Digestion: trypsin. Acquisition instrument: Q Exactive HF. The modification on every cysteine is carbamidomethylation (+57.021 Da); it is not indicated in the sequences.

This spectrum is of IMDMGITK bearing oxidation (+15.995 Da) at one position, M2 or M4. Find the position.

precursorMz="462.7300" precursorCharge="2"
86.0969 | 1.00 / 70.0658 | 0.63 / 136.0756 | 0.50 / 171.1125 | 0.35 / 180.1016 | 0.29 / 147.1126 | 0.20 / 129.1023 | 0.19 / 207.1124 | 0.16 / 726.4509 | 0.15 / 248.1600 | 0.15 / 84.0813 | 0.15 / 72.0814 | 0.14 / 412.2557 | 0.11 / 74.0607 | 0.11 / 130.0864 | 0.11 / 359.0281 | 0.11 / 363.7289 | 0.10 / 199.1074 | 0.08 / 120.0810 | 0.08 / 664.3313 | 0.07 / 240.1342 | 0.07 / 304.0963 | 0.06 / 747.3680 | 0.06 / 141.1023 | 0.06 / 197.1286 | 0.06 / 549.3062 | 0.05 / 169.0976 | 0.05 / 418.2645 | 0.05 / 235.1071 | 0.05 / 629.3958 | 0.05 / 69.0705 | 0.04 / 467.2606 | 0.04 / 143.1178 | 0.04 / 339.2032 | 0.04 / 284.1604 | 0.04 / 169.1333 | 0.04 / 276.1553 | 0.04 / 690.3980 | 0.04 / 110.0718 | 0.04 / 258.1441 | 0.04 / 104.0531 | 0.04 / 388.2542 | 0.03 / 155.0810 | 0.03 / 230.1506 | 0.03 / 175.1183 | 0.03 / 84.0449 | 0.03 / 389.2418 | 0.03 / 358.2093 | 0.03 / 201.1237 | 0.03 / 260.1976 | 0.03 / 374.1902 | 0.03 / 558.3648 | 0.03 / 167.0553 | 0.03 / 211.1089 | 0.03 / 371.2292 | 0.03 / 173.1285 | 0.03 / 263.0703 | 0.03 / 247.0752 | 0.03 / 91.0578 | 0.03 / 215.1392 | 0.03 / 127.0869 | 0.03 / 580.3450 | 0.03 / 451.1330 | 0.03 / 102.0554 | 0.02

So it is M2: IM(ox)DMGITK. When tested against y(5) at 549.3062 and y(6) at 664.3313, the placement at M2 holds and the placement at M4 does not.

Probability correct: 98%
Fragment ions:
ion	m/z
y(1) +K	147.1126
y(2) +T	248.1600
y(4) +GI	418.2645
y(5) +M	549.3062
y(6) +D	664.3313
y(1)-H2O	129.1023
y(1)-NH3	130.0864
y(2)-H2O	230.1506
y(4)-NH3 2+	201.1237
y(7)-CH4SO	747.3680
b(2)-CH4SO	197.1286
int(DMG)	304.0963
int(M(ox)DMG)	451.1330
imm. T	74.0607
imm. K-NH3	84.0813
imm. L/I	86.0969
imm. M	104.0531